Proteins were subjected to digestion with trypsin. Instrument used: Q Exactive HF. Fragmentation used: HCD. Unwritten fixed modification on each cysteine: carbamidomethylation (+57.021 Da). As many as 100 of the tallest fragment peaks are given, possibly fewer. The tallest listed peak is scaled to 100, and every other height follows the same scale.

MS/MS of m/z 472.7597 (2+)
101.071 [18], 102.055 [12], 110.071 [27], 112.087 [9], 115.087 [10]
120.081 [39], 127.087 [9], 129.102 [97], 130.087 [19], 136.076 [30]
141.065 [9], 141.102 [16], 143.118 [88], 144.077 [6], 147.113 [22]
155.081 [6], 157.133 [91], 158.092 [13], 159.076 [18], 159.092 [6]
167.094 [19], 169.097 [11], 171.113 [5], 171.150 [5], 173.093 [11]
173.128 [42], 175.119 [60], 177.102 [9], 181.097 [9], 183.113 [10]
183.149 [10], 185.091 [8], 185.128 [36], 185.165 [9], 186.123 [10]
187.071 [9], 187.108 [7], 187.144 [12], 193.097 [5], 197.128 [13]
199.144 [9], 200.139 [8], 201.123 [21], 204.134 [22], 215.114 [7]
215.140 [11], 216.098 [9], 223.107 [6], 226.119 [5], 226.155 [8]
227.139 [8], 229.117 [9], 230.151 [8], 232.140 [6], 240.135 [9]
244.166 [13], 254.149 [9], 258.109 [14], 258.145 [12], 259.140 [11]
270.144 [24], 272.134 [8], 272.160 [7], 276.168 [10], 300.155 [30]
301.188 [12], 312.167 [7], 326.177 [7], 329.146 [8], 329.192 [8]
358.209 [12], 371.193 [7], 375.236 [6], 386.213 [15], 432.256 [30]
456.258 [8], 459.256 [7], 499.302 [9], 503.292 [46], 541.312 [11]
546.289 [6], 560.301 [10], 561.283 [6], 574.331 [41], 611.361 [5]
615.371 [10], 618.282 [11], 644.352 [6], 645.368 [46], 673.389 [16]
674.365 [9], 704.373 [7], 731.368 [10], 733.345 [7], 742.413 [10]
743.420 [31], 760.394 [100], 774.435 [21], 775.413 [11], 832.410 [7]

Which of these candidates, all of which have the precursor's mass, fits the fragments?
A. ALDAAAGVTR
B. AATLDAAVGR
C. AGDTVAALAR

The answer is A. Compare the matched b and y ions: 11 for A, 2 for B and 1 for C.

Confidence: 99%
Explained peaks: 760.39 = y8; 157.13 = a2; 175.12 = y1; 503.29 = y5; 645.37 = y7; 574.33 = y6; 185.13 = b2; 432.26 = y4; 300.16 = b3; 258.11 = int DAA; 158.09 = y1-NH3; 358.21 = y3-NH3; 258.15 = int GVT; 259.14 = y2-NH3; 276.17 = y2; 240.14 = int GVT-H2O; 112.09 = imm R-NH3; 329.15 = int DAAA; 371.19 = b4; 272.16 = a3; 375.24 = y3